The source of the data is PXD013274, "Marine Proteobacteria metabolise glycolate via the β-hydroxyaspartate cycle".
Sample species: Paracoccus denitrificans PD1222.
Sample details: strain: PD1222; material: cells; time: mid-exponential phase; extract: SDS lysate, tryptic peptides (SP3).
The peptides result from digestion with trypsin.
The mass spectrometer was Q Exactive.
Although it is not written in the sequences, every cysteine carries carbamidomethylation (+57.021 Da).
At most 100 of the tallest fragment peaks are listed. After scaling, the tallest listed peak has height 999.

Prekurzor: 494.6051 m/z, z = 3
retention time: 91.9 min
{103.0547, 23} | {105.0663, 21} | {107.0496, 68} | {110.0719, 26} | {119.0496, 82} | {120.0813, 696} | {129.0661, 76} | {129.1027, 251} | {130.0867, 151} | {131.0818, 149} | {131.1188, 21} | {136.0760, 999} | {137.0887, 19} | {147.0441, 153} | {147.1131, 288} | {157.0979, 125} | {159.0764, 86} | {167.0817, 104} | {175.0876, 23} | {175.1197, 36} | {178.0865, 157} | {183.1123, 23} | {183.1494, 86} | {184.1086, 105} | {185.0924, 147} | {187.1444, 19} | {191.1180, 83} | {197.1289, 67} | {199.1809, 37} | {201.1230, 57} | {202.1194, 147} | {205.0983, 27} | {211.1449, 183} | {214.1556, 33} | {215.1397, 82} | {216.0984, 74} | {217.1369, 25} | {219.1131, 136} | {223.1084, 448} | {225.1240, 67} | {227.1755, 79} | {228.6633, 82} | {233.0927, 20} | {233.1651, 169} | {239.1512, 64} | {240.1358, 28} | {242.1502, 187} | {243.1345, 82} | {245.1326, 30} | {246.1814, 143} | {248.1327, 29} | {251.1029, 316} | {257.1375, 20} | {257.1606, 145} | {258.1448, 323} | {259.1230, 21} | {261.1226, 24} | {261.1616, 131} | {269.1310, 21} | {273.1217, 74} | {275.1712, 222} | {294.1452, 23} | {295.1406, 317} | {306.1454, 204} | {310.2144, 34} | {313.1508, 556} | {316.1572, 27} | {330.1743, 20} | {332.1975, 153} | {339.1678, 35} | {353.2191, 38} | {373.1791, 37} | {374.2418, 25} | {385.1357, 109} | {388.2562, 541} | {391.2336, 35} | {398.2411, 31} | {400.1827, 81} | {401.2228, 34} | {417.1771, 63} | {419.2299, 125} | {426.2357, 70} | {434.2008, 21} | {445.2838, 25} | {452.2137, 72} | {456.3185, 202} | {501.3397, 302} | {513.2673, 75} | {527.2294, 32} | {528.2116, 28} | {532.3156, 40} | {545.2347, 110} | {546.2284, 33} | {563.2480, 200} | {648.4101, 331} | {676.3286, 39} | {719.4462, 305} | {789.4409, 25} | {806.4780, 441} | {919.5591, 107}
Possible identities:
- YSPSQISAFILQK (prob. 99%)
Elemental formula: C69H108N16O20
Bonds covered: 9 of 12
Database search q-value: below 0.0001
Protein match: Chaperone protein DnaK (dnaK, A1B4E9)
Position in protein: 109-121
Species: Paracoccus denitrificans
Measured neutral mass: 1480.793 Da
Order not shown by the fragments: Y1-S2, P3-Q5
Interpreted peaks:
147.11 y(1) +K
275.17 y(2) +Q
388.26 y(3) +L
501.34 y(4) +I
648.41 y(5) +F
719.45 y(6) +A
806.48 y(7) +S
919.56 y(8) +I
251.10 b(2) +YS
563.25 b(5) +PSQ
676.33 b(6) +I
129.10 y(1)-H2O
130.09 y(1)-NH3
257.16 y(2)-H2O
258.14 y(2)-NH3
233.09 b(2)-H2O
417.18 b(4)-H2O
545.23 b(5)-H2O
223.11 a(2)
131.08 int. SA-CO
157.10 int. SP-CO
159.08 int. SA
167.08 int. SP-H2O
183.11 int. IS-H2O
185.09 int. SP
191.12 int. AF-CO
199.18 int. IL-CO
201.12 int. IS
214.16 int. QI-CO
216.10 int. SQ
219.11 int. AF
227.18 int. IL
233.17 int. FI-CO
242.15 int. QI
261.16 int. FI
295.14 int. PSQ-H2O
306.15 int. SAF
313.15 int. PSQ
332.20 int. AFI
374.24 int. FIL
400.18 int. SPSQ
419.23 int. ISAF
426.24 int. PSQI
445.28 int. AFIL
513.27 int. PSQIS
120.08 F immonium
136.08 Y immonium